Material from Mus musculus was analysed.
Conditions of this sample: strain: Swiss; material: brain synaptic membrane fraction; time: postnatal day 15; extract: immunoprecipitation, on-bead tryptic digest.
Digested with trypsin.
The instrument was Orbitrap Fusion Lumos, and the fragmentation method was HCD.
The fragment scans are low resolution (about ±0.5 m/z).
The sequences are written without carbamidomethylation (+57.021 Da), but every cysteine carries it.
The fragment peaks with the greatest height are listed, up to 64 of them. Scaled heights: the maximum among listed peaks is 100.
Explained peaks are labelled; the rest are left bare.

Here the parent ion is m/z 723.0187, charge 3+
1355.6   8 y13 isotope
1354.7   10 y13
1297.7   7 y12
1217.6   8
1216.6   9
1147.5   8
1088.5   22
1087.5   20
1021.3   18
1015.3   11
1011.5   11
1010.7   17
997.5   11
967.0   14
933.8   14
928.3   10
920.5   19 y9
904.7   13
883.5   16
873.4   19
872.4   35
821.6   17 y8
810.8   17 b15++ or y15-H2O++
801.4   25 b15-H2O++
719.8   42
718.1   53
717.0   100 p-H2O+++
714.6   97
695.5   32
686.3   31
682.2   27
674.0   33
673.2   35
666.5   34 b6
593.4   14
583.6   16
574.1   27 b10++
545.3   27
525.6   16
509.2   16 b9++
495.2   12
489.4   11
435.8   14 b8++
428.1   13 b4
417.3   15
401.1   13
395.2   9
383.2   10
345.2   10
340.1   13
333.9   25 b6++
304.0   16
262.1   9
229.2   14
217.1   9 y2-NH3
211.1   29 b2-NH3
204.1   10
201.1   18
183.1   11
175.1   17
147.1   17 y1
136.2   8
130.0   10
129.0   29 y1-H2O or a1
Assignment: RAAETHFGFETVSEGEKGSK [0.99]
Modified residues: none | Formula: C93H143N27O33 | Theoretical neutral mass: 2166.0342 Da | Mass error: +0.1 ppm | Share of listed intensity explained: 32% | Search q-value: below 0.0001